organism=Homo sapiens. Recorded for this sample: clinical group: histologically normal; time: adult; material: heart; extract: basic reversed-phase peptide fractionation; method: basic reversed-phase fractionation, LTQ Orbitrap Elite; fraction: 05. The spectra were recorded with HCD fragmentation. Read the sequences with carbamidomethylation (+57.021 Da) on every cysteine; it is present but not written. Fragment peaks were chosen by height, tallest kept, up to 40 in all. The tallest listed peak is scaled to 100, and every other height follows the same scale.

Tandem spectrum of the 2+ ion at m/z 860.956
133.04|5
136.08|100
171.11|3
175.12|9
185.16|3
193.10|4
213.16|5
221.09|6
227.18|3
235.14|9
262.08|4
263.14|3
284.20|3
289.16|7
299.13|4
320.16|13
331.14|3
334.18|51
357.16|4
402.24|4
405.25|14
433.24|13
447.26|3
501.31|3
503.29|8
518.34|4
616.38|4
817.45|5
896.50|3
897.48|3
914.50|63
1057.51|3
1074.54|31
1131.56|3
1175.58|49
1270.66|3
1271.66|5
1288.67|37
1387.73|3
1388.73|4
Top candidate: LGYVLTCPSNLGTGLR (very strong, 99%)
Monoisotopic mass: 1719.8978 Da
Share of listed intensity explained: 92%
Protein: Creatine kinase M-type (CKM, P06732)
Taxon: Homo sapiens
Residues the ladder does not order: L1-G2, S9-N10, G12-L15
Annotated peaks: {"133.04": "C(cam) immonium", "136.08": "Y immonium", "171.11": "b2", "175.12": "y1", "185.16": "VL-CO internal", "193.10": "GY-CO internal", "213.16": "VL internal", "221.09": "GY internal", "235.14": "YV-CO internal", "262.08": "TC internal", "263.14": "YV internal", "299.13": "PSN internal", "320.16": "GYV internal", "334.18": "b3", "405.25": "a4", "433.24": "b4", "503.29": "y5", "616.38": "y6", "817.45": "y8", "896.50": "y9-H2O", "897.48": "y9-NH3", "914.50": "y9", "1057.51": "y10-NH3", "1074.54": "y10", "1175.58": "y11", "1270.66": "y12-H2O", "1288.67": "y12", "1387.73": "y13", "1388.73": "y13 iso1"}